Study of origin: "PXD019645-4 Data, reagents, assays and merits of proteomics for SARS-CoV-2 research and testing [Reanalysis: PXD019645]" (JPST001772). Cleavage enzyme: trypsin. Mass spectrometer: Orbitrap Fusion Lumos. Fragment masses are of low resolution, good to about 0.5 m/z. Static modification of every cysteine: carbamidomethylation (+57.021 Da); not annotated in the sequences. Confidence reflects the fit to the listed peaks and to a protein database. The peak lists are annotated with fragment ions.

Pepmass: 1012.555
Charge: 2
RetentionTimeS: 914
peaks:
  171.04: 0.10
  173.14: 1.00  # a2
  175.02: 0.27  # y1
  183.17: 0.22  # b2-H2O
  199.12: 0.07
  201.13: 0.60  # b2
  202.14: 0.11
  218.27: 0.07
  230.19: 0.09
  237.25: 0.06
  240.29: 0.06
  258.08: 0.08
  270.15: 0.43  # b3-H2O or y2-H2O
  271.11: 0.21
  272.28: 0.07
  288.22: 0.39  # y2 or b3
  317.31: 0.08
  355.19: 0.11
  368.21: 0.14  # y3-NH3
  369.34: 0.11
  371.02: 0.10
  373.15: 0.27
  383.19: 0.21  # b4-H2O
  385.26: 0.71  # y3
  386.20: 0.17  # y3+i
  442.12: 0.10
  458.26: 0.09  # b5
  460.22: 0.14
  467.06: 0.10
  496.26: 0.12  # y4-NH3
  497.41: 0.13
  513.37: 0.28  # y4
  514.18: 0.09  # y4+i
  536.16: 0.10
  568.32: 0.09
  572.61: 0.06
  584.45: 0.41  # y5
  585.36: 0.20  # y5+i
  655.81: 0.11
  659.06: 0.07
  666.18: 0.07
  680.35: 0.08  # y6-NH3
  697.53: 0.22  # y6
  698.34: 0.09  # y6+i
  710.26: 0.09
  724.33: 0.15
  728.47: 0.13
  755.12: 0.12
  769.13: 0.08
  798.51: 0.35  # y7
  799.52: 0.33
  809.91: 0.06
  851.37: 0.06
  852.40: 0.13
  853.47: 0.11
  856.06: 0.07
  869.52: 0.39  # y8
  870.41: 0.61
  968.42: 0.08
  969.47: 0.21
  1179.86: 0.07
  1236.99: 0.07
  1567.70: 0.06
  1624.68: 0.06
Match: SISLGDSEGPIVATLAQPLR
Match probability: 95%
Lower-ranked matches: SISLGDSEGPIVATLAQLPR, 5%
Molecular formula: C88H150N24O30
Cleavages seen: 9 of 19
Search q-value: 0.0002
Residues the ladder does not order: S1-I2, S3-G5, D6-V12, P18-L19